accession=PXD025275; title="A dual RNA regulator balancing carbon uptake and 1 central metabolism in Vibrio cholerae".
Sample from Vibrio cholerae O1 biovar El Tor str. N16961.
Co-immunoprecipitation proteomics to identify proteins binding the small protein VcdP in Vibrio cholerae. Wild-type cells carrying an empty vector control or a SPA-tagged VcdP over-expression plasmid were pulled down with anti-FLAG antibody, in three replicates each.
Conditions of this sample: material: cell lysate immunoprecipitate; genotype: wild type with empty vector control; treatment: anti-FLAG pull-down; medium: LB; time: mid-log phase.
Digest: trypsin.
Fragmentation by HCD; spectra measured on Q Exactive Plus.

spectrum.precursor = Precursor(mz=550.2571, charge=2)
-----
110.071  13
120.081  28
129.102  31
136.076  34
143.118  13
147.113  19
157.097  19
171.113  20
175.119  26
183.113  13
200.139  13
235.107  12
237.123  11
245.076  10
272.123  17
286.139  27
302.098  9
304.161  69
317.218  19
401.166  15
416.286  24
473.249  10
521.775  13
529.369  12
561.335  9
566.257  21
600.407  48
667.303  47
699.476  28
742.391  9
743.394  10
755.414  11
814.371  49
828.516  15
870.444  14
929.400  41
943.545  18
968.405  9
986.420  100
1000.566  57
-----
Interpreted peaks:
- 175.119: y1+
- 304.161: y2+
- 566.257: y4+
- 667.303: y5+
- 814.371: y6+
- 929.400: y7+
- 986.420: y8+
- 171.113: b2+
- 286.139: b3+
- 968.405: y8-H2O+
- 143.118: a2+
- 245.076: internal DE
- 120.081: Imm-F
Interpretation: IGDFTFDER, 99%
Modifications: none
Chemical formula: C49H70N12O17
Precursor mass error: +1.3 ppm
Share of listed intensity explained: 48%
Backbone bonds with an ion: 7 of 8
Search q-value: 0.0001
Source protein: Carboxy-S-adenosyl-L-methionine synthase (cmoA, Q9KSU2)
Location: 19-27
Stretches of unproven order: F6-D7